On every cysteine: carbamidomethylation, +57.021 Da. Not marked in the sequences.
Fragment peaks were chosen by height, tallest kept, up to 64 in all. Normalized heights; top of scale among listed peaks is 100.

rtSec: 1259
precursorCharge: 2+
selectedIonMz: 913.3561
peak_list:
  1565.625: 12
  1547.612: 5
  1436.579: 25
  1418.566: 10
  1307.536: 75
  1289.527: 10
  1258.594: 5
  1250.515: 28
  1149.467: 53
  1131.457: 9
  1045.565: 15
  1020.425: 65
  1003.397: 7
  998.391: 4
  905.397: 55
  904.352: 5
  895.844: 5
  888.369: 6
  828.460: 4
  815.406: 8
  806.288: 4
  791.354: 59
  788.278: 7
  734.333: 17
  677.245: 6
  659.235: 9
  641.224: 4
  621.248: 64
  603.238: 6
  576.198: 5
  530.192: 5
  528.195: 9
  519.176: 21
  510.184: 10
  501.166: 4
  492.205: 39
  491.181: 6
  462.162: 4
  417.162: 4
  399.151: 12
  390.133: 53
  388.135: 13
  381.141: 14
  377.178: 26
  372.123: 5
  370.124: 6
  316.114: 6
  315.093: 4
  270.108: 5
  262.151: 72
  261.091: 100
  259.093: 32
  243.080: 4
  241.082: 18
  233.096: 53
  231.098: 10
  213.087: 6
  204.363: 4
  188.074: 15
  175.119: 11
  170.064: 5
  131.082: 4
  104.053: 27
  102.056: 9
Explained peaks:
y1 +R: 175.12
y2 +S: 262.15
y3 +D: 377.18
y4 +D: 492.21
y5 +E: 621.25
y6 +L: 734.33
y7 +G: 791.35
y8 +N: 905.40
y9 +D: 1020.43
y10 +E: 1149.47
y11 +T: 1250.52
y12 +G: 1307.54
y13 +E: 1436.58
y14 +E: 1565.63
b2 +ME: 261.09
b3 +E: 390.13
b4 +E: 519.18
b5 +G: 576.20
b6 +T: 677.25
b7 +E: 806.29
y5-H2O: 603.24
y8-NH3: 888.37
y9-NH3: 1003.40
y10-H2O: 1131.46
y12-H2O: 1289.53
y13-H2O: 1418.57
y14-H2O: 1547.61
b2-H2O: 243.08
b3-H2O: 372.12
b4-H2O: 501.17
b6-H2O: 659.24
b7-H2O: 788.28
a2: 233.10
a4: 491.18
precursor-H2O^2: 904.35
int. TE-H2O: 213.09
int. TE: 231.10
int. EE-H2O: 241.08
int. EE: 259.09
int. EEG: 316.11
int. EEE-H2O: 370.12
int. EEE: 388.14
int. EEGT: 417.16
Imm-E: 102.06
Imm-M: 104.05
ID: MEEEGTEDNGLEDDSR
Match confidence: near certain, 99%
Could also be: none found
Precursor mass error: +1.1 ppm
Bond coverage: 14 of 15
Source protein: Scaffold attachment factor B2 (SAFB2, Q14151)
Measured neutral mass: 1824.698 Da

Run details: This sample is of Homo sapiens origin. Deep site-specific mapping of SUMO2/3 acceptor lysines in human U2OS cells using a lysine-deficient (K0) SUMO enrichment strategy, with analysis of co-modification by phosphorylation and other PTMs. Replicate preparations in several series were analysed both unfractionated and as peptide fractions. Experimental condition: strain: U2OS; material: cells; method: Q Exactive HF. Protease: trypsin. Fragmentation | HCD.